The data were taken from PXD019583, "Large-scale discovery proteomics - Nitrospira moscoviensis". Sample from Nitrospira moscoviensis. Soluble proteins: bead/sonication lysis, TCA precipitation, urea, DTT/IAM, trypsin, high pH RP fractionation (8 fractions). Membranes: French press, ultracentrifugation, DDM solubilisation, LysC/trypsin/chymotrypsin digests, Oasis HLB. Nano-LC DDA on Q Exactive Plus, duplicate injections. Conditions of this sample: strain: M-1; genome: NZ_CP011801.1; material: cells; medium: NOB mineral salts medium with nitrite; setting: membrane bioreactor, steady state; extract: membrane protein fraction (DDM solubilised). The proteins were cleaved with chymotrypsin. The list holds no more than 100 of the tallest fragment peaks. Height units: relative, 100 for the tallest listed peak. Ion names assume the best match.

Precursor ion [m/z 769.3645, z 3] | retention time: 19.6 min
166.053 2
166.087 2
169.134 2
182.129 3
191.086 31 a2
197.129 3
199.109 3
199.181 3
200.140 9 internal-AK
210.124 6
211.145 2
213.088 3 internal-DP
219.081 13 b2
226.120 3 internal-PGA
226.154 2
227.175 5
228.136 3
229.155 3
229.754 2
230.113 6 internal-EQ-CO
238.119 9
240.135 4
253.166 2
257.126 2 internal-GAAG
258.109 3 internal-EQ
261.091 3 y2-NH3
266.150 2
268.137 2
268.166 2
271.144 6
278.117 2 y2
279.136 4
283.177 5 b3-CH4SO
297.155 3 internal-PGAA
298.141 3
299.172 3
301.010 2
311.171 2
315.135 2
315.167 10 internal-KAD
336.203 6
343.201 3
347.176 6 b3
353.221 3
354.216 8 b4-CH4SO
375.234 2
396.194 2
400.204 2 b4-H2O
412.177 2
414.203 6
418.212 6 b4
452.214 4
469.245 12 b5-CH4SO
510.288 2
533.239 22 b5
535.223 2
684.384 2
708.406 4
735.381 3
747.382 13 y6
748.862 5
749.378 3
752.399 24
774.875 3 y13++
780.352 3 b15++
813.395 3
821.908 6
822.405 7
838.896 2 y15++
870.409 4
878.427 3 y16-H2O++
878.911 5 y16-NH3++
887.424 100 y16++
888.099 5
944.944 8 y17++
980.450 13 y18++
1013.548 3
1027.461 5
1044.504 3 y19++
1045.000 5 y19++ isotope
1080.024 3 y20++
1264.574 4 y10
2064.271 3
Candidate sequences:
#1 M[Oxidation]AKADPGAAGRQMEEIRAEQM - 0.99
Molecular formula: C92H156N30O33S3; Monoisotopic mass: 2305.0613 Da; Share of listed intensity explained: 62%; Backbone bonds with an ion: 10 of 20; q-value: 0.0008; From protein: Peptidoglycan-associated protein (pal, A0A0K2GHI3); Species: Nitrospira moscoviensis